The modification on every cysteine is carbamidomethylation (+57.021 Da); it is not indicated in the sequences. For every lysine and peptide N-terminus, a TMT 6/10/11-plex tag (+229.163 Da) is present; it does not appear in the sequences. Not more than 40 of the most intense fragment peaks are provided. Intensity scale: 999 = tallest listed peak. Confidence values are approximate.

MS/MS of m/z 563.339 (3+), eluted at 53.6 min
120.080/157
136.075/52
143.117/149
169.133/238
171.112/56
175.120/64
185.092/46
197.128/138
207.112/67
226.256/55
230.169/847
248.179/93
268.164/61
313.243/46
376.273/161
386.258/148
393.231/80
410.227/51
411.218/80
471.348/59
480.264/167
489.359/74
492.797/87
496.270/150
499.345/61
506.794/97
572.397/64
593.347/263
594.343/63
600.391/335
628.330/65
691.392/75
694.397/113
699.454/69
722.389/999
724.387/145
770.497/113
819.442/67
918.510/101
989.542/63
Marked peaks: 376.273 = y1, 489.359 = y2, 600.391 = y3, 699.454 = y4, 770.497 = y5, 393.231 = b1, 480.264 = b2, 593.347 = b3, 722.389 = b4, 819.442 = b5, 918.510 = b6, 989.542 = b7, 471.348 = y2-H2O, 694.397 = a4, 143.117 = int. VA-CO, 169.133 = int. PV-CO, 171.112 = int. VA, 197.128 = int. PV, 268.164 = int. PVA, 136.075 = imm(Y), 230.169 = tag ion
Plausible peptides:
#1 YSLEPVAVE[Dehydrated]LK (fairly high, 90%)
PTMs: dehydration on E9
Elemental formula: C74[13C]8H132N14[15N]2O21
Calculated mass: 1686.9962 Da
Protein's organism: Homo sapiens
Order not shown by the fragments: none

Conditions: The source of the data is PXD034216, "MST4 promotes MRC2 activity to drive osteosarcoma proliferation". The sample is from Homo sapiens. Sample conditions: strain: SaOS-2; material: osteosarcoma cells; tmt mix: MST4 overexpression and empty vector control, three replicates each. Enzyme: trypsin. How were the spectra acquired? On Orbitrap Fusion, using HCD.